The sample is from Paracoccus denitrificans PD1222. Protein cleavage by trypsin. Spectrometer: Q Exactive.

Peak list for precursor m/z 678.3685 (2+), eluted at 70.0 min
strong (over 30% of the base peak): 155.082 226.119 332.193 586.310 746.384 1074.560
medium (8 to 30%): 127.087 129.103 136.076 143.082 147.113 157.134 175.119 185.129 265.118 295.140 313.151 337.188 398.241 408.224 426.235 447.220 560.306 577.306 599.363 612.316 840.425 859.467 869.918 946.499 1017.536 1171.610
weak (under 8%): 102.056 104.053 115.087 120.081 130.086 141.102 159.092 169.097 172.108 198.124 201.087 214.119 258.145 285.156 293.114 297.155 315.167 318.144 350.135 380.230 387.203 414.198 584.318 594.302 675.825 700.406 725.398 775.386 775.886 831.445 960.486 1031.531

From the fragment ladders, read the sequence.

The 2+ precursor ion, m/z 678.3685, has neutral mass 1354.722 Da.

From the C-terminus, the y series, with water plus one proton (19.018) as its origin:
y1 147.113: +128.095 = K
y3 332.193: +185.080 = possibly A + N, or G + Q (order not shown)
y4 447.220: +115.027 = D
y5 560.306: +113.086 = L/I
y6 746.384: +186.078 = W
y7 859.467: +113.083 = L/I
y8 946.499: +87.032 = S
y9 1017.536: +71.037 = A
y10 1074.560: +57.024 = G
y11 1171.610: +97.050 = P
Whole peptide (MH+) minus the last y ion: 184.12 = possibly A + L/I (order not shown)

Sequence with mass gaps: <184.12>PGASLWLD<185.080>K. Each L may be isoleucine.

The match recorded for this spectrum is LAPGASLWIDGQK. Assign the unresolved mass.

LA accounts for the 184.12 gap (calc. 184.121).
GQ accounts for the 185.080 gap (calc. 185.080).
Calculated mass 1354.725 Da; observed 1354.722 Da.

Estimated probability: 99%
Fragment matches: 127.087 -> int(PG-CO), 129.103 -> y(1)-H2O, 130.086 -> y(1)-NH3, 141.102 -> int(AP-CO), 147.113 -> y(1), 155.082 -> int(PG), 157.134 -> a(2), 159.092 -> Imm-W, 169.097 -> int(AP), 185.129 -> b(2), 226.119 -> int(APG), 258.145 -> y(2)-NH3, 297.155 -> int(APGA), 313.151 -> int(PGAS), 315.167 -> y(3)-NH3, 332.193 -> y(3), 387.203 -> int(SLW), 414.198 -> int(IDGQ), 426.235 -> int(PGASL), 447.220 -> y(4), 560.306 -> y(5), 577.306 -> y(11)-H2O^2+, 586.310 -> y(11)^2+, 612.316 -> int(PGASLW), 746.384 -> y(6), 859.467 -> y(7), 946.499 -> y(8), 1017.536 -> y(9), 1074.560 -> y(10), 1171.610 -> y(11)